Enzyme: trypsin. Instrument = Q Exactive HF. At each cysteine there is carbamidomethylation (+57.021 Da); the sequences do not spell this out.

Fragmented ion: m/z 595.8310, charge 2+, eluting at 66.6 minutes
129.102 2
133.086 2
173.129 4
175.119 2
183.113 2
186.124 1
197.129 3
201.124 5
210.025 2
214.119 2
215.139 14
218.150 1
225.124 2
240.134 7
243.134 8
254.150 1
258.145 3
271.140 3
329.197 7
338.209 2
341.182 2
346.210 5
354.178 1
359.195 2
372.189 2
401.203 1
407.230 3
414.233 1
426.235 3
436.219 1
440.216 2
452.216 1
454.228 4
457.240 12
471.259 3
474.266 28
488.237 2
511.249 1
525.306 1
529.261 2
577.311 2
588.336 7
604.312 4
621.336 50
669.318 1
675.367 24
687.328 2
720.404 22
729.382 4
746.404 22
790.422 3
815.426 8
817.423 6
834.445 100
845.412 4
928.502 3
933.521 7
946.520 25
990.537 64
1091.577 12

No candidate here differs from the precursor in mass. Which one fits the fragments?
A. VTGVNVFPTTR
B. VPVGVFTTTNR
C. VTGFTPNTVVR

A fits best.

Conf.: 0.99
Assignments: 173.13 = a_2, 175.12 = y_1, 183.11 = b_2-H2O, 186.12 = int. VN-CO, 201.12 = b_2, 214.12 = int. VN, 240.13 = b_3-H2O, 258.15 = b_3, 271.14 = int. GVN, 372.19 = int. TGVN, 454.23 = b_5-NH3, 457.24 = y_4-NH3, 471.26 = b_5, 474.27 = y_4, 604.31 = y_5-NH3, 621.34 = y_5, 720.40 = y_6, 817.42 = y_7-NH3, 834.45 = y_7, 933.52 = y_8, 990.54 = y_9, 1091.58 = y_10
Likely interfering peptide: ELLSASLEQAK (2+, m/z 594.83): 218.15 = y_2, 243.13 = b_2, 346.21 = y_3, 588.34 = y_5, 675.37 = y_6, 746.40 = y_7, 946.52 = y_9